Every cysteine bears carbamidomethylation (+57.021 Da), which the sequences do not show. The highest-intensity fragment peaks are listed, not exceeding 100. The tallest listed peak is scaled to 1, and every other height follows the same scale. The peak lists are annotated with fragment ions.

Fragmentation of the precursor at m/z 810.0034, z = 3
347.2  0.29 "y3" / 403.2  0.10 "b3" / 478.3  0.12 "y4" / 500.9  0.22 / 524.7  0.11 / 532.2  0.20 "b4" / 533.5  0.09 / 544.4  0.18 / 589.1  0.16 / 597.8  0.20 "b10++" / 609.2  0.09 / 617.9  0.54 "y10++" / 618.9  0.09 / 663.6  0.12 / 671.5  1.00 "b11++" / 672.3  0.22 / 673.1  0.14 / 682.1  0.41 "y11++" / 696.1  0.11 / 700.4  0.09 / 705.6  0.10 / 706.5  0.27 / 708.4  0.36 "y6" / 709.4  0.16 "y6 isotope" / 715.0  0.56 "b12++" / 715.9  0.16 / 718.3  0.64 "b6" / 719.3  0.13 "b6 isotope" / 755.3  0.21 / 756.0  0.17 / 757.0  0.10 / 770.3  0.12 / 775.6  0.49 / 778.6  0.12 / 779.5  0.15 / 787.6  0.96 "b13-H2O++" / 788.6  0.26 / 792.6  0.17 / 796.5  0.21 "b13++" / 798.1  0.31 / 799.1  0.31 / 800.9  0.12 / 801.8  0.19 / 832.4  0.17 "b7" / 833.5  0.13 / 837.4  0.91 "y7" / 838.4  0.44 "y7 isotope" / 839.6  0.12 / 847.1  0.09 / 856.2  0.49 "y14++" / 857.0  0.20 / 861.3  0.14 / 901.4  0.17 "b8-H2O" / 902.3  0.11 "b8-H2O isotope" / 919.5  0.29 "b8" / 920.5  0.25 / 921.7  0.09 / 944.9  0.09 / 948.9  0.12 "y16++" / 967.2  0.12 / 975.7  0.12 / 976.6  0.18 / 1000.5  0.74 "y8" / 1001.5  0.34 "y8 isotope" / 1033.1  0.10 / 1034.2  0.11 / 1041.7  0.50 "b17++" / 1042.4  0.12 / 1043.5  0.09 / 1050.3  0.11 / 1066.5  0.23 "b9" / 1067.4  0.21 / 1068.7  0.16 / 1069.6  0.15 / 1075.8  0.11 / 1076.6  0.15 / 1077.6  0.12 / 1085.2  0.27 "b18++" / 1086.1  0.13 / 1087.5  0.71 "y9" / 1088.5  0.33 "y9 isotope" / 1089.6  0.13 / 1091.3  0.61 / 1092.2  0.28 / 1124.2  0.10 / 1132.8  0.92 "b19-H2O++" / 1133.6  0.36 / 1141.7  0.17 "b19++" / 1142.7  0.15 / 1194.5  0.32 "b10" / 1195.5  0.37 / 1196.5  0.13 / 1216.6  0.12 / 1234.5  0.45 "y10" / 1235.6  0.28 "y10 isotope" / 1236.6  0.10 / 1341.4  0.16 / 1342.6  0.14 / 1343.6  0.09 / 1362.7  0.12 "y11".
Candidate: LCEEGENSFQFSYEDDMSIK
Match confidence: 99%
Precursor error: +0.0 ppm
Intensity explained: 57%
Bonds covered: 15 of 19
Residues the ladder does not order: L1-E3, G5-E6

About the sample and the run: Biological source: Eubacterium limosum. Recorded for this sample: strain: ATCC 8486; material: cells; medium: defined medium with 50 mM proline betaine; treatment: growth substrate proline betaine. Peptides were produced with trypsin as the protease. Analysis was carried out on Orbitrap Fusion. Low-resolution MS/MS; allow 0.5 m/z on fragment masses.